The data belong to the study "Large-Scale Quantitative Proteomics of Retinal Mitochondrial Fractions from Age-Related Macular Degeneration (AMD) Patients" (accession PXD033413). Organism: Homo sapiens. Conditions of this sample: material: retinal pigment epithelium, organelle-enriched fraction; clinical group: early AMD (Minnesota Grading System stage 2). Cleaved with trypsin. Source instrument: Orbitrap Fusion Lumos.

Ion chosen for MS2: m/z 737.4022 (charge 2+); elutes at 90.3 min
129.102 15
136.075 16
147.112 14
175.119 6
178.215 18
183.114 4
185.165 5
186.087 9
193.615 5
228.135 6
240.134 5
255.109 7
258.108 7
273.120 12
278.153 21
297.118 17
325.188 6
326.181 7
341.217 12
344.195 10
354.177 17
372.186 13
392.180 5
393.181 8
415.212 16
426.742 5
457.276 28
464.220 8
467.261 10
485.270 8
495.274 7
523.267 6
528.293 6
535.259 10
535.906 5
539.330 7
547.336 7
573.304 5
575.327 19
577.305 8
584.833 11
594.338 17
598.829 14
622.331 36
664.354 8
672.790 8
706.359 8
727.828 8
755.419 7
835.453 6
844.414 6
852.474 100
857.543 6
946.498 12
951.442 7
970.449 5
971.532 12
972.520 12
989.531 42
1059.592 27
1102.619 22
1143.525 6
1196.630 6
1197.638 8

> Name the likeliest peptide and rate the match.
AGGSVIHPLNLHMK (very strong)

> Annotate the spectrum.
y1 at 147.112, y2 at 278.153, y3 at 415.212, y4 at 528.293, y6 at 755.419, y7 at 852.474, y7++ at 426.742, y8 at 989.531, y8++ at 495.274, y9 at 1102.619, b3 at 186.087, b4 at 273.120, b5 at 372.186, b6 at 485.270, b7 at 622.331, b10 at 946.498, b11 at 1059.592, b12 at 1196.630, b12++ at 598.829, b13++ at 664.354, y1-H2O at 129.102, y7-NH3 at 835.453, y8-NH3 at 972.520, b4-H2O at 255.109, b5-H2O at 354.177, b6-H2O at 467.261, a5 at 344.195, a6 at 457.276, a7 at 594.338, internal LN at 228.135, internal PLN at 325.188, internal LNL at 341.217, internal PLNLH at 575.327, b12 iso1 at 1197.638

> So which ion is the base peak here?
m/z 852.474 is due to y7, that is, the last 7 residues (PLNLHMK), charge 1+.